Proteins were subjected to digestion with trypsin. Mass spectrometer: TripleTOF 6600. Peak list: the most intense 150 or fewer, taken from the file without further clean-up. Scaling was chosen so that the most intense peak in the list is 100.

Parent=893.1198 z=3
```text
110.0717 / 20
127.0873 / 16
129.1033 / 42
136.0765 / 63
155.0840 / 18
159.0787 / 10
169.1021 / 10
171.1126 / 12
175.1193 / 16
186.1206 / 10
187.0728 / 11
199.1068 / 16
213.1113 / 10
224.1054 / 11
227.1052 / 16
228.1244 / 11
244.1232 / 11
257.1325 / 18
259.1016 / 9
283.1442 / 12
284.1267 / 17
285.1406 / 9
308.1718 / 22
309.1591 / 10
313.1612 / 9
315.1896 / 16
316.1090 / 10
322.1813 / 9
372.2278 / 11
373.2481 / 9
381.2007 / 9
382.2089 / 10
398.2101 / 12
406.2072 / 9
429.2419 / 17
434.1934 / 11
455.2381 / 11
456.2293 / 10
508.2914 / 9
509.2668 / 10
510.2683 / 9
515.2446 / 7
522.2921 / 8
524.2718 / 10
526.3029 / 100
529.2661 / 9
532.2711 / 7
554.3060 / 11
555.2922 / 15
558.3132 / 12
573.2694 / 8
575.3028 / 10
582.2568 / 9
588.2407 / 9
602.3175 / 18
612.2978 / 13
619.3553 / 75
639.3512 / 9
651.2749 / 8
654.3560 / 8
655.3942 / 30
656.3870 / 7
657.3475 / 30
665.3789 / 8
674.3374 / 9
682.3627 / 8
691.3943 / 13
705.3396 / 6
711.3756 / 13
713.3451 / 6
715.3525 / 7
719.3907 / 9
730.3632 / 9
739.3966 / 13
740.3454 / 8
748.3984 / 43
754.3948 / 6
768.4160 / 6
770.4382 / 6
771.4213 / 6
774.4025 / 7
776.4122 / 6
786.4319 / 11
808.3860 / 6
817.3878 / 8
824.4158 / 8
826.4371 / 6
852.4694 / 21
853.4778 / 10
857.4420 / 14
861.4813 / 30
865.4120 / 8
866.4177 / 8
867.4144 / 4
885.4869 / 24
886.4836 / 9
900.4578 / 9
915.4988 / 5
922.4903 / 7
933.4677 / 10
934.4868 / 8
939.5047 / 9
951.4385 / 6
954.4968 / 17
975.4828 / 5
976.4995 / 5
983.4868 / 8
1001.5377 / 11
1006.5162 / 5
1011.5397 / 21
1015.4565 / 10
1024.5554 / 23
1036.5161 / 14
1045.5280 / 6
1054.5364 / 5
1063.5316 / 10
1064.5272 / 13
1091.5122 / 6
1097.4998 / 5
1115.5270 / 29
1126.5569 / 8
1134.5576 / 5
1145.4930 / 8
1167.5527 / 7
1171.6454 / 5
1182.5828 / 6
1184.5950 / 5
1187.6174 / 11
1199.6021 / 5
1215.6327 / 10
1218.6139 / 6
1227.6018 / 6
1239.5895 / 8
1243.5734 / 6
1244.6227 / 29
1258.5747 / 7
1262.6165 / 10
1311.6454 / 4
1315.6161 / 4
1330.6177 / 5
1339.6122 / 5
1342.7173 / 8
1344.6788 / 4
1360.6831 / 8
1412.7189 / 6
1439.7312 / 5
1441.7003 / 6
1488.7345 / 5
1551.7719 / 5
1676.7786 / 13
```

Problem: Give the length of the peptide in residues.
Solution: Length: 29 residues.

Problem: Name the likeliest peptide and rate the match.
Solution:
#1 GLHFVGAGISGGEEGALNGPSIMPGGPAK | very high

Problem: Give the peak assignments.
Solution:
  110.0717 H immonium
  129.1033 y1-H2O
  171.1126 b2
  228.1244 b4++
  308.1718 b3
  372.2278 y4
  382.2089 internal LNGP
  429.2419 y5
  455.2381 b4
  509.2668 y6-NH3
  526.3029 y6
  554.3060 b5
  657.3475 y7
  682.3627 b7
  739.3966 b8
  852.4694 b9
  853.4778 b9 iso1
  857.4420 y9
  939.5047 b10
  954.4968 y10
  1011.5397 y11
  1182.5828 b13
  1311.6454 b14

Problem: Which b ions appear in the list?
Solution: b2, b3, b4, b5, b7, b8, b9, b10, b13 and b14.